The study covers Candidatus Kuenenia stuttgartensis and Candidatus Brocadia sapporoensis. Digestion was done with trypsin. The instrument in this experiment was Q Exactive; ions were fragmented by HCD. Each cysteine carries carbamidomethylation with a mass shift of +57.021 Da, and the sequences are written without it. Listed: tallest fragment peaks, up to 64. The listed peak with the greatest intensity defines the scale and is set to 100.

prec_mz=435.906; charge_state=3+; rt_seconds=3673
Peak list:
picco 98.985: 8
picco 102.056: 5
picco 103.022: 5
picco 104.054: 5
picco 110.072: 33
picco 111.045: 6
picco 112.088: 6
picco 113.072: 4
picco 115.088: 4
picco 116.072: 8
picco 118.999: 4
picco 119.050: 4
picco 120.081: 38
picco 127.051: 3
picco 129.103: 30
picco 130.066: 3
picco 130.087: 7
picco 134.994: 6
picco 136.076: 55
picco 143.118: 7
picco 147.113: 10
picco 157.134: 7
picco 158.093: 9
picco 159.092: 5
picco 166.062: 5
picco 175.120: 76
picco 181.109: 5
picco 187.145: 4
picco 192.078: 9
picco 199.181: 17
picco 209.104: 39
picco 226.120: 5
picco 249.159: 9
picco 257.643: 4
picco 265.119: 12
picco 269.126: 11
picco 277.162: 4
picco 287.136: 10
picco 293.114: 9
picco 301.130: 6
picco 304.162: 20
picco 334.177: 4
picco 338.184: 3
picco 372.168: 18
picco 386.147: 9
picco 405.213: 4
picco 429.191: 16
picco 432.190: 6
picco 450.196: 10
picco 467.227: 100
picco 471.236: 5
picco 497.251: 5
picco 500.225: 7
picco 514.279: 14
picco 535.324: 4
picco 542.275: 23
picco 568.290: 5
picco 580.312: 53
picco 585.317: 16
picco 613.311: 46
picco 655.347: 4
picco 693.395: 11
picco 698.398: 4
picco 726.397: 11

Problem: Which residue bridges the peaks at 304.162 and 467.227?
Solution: Observed 163.065, residue mass 163.063, matched to tyrosine (Y).

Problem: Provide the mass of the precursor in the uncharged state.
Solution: From (m/z − 1.00728) × 3 we get 1304.696 Da.

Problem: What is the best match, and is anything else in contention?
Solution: AHYGLALIYER
How sure: secure, 99%

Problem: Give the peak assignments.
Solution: 175.120 -> y1 +R, 304.162 -> y2 +E, 467.227 -> y3 +Y, 580.312 -> y4 +I, 693.395 -> y5 +L, 209.104 -> b2 +AH, 372.168 -> b3 +Y, 429.191 -> b4 +G, 542.275 -> b5 +L, 613.311 -> b6 +A, 726.397 -> b7 +L, 158.093 -> y1-NH3, 287.136 -> y2-NH3, 450.196 -> y3-NH3, 181.109 -> a2, 514.279 -> a5, 585.317 -> a6, 698.398 -> a7, 265.119 -> internal YE-CO, 293.114 -> internal YE, 301.130 -> internal HY, 334.177 -> internal YGL, 405.213 -> internal YGLA, 471.236 -> internal HYGL, 102.056 -> imm. E, 110.072 -> imm. H, 112.088 -> imm. R-NH3, 136.076 -> imm. Y

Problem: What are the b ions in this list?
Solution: b2, b3, b4, b5, b6 and b7.

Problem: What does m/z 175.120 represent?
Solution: You are looking at y1 at m/z 175.120, which corresponds to the last residue (R), charge 1+.

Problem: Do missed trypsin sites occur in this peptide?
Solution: Zero missed sites.